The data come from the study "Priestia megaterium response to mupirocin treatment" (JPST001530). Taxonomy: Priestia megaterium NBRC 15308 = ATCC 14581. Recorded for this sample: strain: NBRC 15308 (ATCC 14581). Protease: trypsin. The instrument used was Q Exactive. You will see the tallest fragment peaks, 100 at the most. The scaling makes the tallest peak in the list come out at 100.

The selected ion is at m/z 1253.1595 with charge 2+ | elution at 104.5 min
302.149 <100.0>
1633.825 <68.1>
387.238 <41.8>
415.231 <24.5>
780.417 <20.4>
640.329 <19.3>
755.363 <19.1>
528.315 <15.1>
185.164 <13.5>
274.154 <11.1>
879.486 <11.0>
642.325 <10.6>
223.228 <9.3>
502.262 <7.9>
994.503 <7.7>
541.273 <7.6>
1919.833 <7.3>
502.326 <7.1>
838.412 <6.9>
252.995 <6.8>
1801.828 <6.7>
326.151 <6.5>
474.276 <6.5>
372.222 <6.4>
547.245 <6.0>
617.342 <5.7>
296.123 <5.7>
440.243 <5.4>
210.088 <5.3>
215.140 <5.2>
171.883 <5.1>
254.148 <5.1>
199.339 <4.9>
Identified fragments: [(502.326, "y4"), (617.342, "y5"), (780.417, "y6"), (879.486, "y7"), (994.503, "y8"), (1633.825, "y14"), (440.243, "b5-H2O"), (185.164, "a2"), (302.149, "internal-PGF"), (415.231, "internal-PGFI"), (640.329, "internal-PDTLNV")]
Matches:
* LVGTSPGFIPDTLNVDVYDEILK - fairly high, 90%
Modifications: none; Calculated mass: 2504.3050 Da; Mass error: -0.2 ppm; Explained intensity: 58%; Cleavages seen: 6 of 22; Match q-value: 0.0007; From protein: Cysteine synthase (cysK, A0A0B6AAH9); Residues whose order the peaks leave open: L1-I9, P10-V15, E20-K23